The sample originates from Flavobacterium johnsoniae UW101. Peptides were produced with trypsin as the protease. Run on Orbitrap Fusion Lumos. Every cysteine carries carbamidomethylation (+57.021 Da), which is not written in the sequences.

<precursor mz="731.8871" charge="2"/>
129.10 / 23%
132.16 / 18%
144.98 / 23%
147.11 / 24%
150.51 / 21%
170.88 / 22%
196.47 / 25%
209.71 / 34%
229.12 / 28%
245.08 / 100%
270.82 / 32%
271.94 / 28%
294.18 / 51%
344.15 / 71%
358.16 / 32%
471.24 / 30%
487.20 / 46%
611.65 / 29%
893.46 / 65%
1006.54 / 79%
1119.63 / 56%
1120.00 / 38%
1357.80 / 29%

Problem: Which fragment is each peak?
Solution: 245.08 is b2, 1006.54 is y8, 344.15 is b3, 893.46 is y7, 1119.63 is y9, 294.18 is y2, 487.20 is internal EDIE, 358.16 is internal LED, 471.24 is internal LLED, 229.12 is internal DI, 147.11 is y1, 129.10 is y1-H2O

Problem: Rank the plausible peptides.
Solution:
1. EDVLLEDIEIFK (99%)

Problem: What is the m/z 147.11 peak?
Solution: m/z 147.11 corresponds to y1, i.e. the last residue (K), charge 1+.

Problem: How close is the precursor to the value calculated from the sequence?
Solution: We calculate m/z 731.8874, so the error is -0.4 ppm.

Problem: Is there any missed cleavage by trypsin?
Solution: Zero.

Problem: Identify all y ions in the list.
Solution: y1, y2, y7, y8 and y9.